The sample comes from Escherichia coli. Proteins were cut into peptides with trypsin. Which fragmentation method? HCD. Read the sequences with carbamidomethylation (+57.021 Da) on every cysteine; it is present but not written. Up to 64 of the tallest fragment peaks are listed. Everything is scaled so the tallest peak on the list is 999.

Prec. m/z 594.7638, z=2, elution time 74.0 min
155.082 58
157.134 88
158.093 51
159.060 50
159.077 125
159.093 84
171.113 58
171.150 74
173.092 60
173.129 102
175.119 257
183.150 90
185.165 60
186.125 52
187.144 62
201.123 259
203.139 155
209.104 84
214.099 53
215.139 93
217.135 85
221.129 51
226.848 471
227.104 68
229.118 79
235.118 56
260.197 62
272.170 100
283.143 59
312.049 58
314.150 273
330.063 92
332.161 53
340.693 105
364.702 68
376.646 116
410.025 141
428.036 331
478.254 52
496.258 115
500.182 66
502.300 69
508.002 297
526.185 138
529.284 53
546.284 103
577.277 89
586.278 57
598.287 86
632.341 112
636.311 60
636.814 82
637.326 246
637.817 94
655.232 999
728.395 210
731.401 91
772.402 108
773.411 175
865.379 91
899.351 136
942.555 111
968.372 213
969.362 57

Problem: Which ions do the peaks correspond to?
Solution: 203.139 is y2; 209.104 is b2; 314.150 is internal PFS-H2O; 332.161 is internal PFS; 376.646 is b7 2+; 526.185 is b5; 655.232 is b6; 899.351 is b8; 968.372 is b9-H2O

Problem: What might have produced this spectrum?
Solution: HASDDEPFSAL
Probability: 0.99

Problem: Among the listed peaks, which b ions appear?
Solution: b2, b5, b6, b7 and b8.

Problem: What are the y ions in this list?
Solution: y2.